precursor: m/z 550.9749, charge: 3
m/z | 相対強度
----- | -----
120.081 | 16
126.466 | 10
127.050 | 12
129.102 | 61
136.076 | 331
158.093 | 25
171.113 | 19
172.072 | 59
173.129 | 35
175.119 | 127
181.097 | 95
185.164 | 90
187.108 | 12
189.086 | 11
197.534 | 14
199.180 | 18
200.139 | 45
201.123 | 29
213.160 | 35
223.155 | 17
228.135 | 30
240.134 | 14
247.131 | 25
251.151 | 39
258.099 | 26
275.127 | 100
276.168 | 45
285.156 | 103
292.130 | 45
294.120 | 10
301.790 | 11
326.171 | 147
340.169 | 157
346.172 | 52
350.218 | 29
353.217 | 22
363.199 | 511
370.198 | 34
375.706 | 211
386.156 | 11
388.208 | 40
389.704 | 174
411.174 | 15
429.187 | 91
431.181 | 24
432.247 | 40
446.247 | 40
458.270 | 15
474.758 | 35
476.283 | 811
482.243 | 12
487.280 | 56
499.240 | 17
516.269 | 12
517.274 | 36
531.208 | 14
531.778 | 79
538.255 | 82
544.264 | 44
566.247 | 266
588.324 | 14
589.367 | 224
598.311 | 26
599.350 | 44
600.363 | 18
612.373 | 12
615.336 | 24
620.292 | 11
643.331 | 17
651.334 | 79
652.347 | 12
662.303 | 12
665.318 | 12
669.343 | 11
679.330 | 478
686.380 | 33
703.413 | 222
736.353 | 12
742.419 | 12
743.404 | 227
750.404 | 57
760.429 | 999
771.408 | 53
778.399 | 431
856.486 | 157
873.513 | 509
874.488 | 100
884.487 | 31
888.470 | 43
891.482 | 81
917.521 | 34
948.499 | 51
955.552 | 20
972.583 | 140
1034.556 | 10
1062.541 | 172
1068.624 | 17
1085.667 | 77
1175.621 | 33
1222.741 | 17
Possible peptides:
* YQHHLVIGNLLSTR | confident
Elemental formula: C74H119N23O20
Precursor mass error: +1.6 ppm
Organism: Sordaria macrospora
Measured neutral mass: 1649.903 Da
Peak labels: y1 at 175.119, y2 at 276.168, y3 at 363.199, y4 at 476.283, y5 at 589.367, y6 at 703.413, y7 at 760.429, y8 at 873.513, y9 at 972.583, y10 at 1085.667, b2 at 292.130, b3 at 429.187, b4 at 566.247, b5 at 679.330, b5^2 at 340.169, b6 at 778.399, b6^2 at 389.704, b7 at 891.482, b7^2 at 446.247, b8 at 948.499, b8^2 at 474.758, b9 at 1062.541, b9^2 at 531.778, b10 at 1175.621, b10^2 at 588.324, y1-17 at 158.093, y3-17 at 346.172, y4-18 at 458.270, y6-17 at 686.380, y7-18 at 742.419, y7-17 at 743.404, y8-17 at 856.486, y9-17 at 955.552, b3-18 at 411.174, b5-17 at 662.303, a4 at 538.255, a5 at 651.334, a6 at 750.404, a9 at 1034.556, int(IG) at 171.113, int(GN) at 172.072, int(LS-28) at 173.129, int(LV-28) at 185.164, int(ST) at 189.086, int(NL-28) at 200.139, int(LS) at 201.123, int(LV) at 213.160, int(HL-28) at 223.155, int(NL) at 228.135, int(HH-28) at 247.131, int(HL) at 251.151, int(HH) at 275.127, int(IGN) at 285.156, int(HLV) at 350.218, int(HHL) at 388.208, int(HHLV) at 487.280, int(QHHL) at 516.269, immonium Y at 136.076

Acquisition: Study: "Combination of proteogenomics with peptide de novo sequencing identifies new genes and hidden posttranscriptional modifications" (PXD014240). Sample species: Sordaria macrospora. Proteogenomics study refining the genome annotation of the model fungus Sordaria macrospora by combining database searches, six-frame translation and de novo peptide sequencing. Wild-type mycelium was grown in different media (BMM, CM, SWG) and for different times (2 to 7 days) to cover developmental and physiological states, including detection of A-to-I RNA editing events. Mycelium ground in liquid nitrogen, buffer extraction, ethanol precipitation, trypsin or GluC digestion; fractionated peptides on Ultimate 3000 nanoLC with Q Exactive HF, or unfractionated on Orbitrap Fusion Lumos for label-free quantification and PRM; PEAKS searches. The sample: strain: R19027 (wild type); genotype: wild type; genome: PRJNA391581; material: mycelium; time: 7 days; medium: BMM liquid medium; method: trypsin digestion, pH 8. Digestion: trypsin.